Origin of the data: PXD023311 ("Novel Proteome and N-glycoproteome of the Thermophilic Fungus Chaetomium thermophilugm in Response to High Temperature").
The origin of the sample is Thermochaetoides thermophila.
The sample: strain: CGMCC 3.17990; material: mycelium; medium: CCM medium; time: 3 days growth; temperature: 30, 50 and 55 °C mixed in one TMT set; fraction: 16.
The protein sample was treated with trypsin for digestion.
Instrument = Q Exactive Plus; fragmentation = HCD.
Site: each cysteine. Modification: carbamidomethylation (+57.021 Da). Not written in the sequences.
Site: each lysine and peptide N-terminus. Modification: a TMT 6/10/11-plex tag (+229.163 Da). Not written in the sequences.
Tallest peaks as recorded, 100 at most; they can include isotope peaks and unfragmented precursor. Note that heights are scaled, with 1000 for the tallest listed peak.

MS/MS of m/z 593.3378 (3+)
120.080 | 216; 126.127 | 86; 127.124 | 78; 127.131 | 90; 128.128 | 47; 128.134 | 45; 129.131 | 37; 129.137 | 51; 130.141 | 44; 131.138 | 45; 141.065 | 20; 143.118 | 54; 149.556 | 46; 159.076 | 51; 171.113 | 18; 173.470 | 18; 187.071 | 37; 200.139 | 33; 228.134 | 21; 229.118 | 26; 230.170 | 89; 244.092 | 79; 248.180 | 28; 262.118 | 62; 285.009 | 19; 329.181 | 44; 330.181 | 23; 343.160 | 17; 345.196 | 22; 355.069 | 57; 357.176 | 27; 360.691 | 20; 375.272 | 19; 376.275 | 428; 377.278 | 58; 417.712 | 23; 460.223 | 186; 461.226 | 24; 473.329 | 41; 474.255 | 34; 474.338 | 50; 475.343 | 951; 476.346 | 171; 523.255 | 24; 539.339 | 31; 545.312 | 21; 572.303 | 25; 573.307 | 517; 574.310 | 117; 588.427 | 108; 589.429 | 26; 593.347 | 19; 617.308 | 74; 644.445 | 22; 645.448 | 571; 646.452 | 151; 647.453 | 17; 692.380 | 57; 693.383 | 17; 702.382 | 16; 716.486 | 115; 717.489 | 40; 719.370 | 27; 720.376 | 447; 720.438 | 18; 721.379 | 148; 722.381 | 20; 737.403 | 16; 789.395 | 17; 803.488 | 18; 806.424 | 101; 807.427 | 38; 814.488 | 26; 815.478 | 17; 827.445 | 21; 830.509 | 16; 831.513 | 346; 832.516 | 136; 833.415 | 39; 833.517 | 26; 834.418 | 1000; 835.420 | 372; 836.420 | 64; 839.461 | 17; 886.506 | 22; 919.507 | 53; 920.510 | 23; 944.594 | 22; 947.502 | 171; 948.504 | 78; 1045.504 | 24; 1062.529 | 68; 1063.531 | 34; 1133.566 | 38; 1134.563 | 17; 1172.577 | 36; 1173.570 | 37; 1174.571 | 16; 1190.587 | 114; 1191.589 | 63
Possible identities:
* DDLFNIN[Deamidated]AGIVK: almost certain
PTMs: deamidation on N7
Monoisotopic mass: 1777.0027 Da
Precursor error: -6.3 ppm
Explained intensity: 90%
Cleavages seen: 11 of 11
Protein match: Malate dehydrogenase (CTHT_0070260, G0SHJ7)
Observed mass: 1776.992 Da
Peak labels:
120.08,imm(F)
126.13,tag reporter
127.12,tag reporter
127.13,tag reporter
128.13,tag reporter
128.13,tag reporter
129.13,tag reporter
129.14,tag reporter
130.14,tag reporter
131.14,tag reporter
143.12,int GI-CO
159.08,int N[Deamidated]A-CO
171.11,int GI
187.07,int N[Deamidated]A
200.14,int NI-CO
228.13,int NI
229.12,int DL
230.17,cleaved tag
244.09,int N[Deamidated]AG
262.12,int FN
343.16,int NIN[Deamidated]
345.20,b1
357.18,int IN[Deamidated]AG
376.28,y1
377.28,y1 iso1
460.22,b2
461.23,b2 iso1
475.34,y2
476.35,y2 iso1
545.31,a3
573.31,b3
574.31,b3 iso1
588.43,y3
589.43,y3 iso1
645.45,y4
646.45,y4 iso1
647.45,y4 iso2
692.38,a4
693.38,a4 iso1
716.49,y5
717.49,y5 iso1
720.38,b4
721.38,b4 iso1
722.38,b4 iso2
806.42,a5
807.43,a5 iso1
814.49,y6-NH3
831.51,y6
832.52,y6 iso1
833.52,y6 iso2
834.42,b5
835.42,b5 iso1
836.42,b5 iso2
919.51,a6
920.51,a6 iso1
944.59,y7
947.50,b6
948.50,b6 iso1
1045.50,b7-NH3
1062.53,b7
1063.53,b7 iso1
1133.57,b8
1134.56,b8 iso1
1172.58,b9-H2O
1173.57,b9-NH3
1174.57,b9-NH3 iso1
1190.59,b9
1191.59,b9 iso1